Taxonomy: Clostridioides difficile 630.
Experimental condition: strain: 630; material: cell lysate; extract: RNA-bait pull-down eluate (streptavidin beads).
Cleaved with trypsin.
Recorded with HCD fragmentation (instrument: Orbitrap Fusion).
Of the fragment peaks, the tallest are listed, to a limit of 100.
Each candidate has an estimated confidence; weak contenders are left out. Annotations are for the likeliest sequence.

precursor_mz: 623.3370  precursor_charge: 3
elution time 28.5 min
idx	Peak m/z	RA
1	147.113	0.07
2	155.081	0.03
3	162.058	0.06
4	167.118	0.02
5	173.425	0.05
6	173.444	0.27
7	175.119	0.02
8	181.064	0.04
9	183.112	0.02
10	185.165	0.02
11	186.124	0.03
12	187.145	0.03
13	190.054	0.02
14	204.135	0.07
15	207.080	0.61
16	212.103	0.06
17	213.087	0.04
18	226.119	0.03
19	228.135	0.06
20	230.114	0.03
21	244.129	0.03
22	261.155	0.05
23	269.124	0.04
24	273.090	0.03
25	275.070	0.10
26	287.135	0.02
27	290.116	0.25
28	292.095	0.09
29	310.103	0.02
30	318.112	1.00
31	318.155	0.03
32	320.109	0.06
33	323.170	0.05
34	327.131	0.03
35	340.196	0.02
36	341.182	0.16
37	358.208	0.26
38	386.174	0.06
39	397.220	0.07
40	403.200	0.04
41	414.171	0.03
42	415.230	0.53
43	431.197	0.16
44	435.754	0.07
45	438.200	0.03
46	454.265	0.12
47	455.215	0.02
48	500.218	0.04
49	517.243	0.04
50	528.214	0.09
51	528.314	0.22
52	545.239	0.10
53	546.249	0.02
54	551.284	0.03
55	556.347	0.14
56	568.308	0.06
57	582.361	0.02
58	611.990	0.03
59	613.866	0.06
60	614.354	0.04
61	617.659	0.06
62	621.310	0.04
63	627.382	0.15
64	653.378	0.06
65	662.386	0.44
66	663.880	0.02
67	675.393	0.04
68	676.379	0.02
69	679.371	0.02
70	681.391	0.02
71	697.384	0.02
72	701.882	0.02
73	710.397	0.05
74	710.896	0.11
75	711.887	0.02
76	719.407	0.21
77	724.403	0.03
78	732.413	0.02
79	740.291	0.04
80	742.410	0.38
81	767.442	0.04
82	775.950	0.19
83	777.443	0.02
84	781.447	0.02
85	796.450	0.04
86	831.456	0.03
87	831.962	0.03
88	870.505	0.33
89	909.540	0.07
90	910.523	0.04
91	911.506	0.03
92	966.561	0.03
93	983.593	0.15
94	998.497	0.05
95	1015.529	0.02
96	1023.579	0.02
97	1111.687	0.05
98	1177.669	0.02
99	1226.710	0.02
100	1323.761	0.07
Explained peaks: b2 at 318.112, y5 at 415.230, y13++ at 662.386, y8 at 742.410, y9 at 870.505, y4 at 358.208, a2 at 290.116, y6 at 528.314, y14++ at 719.407, y15++ at 775.950, b3 at 431.197, y4-NH3 at 341.182, y7 at 627.382, y10 at 983.593, y11++ at 556.347, int(PDKI) at 454.265, y14-NH3++ at 710.896, b4 at 545.239, b4-NH3 at 528.214, y13 at 1323.761, y9++ at 435.754, y1 at 147.113, y2 at 204.135, y12++ at 613.866, precursor-NH3+++ at 617.659, a1 at 162.058, int(IN) at 228.135, y13-H2O++ at 653.378, int(NP) at 212.103, y3 at 261.155, y14-H2O++ at 710.397, y11 at 1111.687, b8 at 998.497, int(PD) at 213.087, a3 at 403.200, b10++ at 621.310, y15-NH3++ at 767.442, int(GPGG) at 269.124, b6-NH3 at 740.291, a4 at 517.243, y10-NH3 at 966.561, y8-H2O at 724.403, int(GP) at 155.081, int(NPD) at 327.131, y3-NH3 at 244.129, b3-NH3 at 414.171, y2-H2O at 186.124, y16-NH3++ M+1 at 831.962, y16-NH3++ at 831.456, b1 at 190.054, y4-H2O at 340.196, y12 at 1226.710, int(PDKIK) at 582.361, int(PDKIKD) at 697.384
Best candidate: (ac)-M(ox)QINPDKIKDVIGPGGK, 0.90
Monoisotopic mass: 1866.9873 Da; Backbone bonds with an ion: 16 of 16; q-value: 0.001; From protein: Polyribonucleotide nucleotidyltransferase (pnp, Q18BI4); Position in protein: 560-576; Measured neutral mass: 1866.989 Da; Order not fixed by the main ion series: none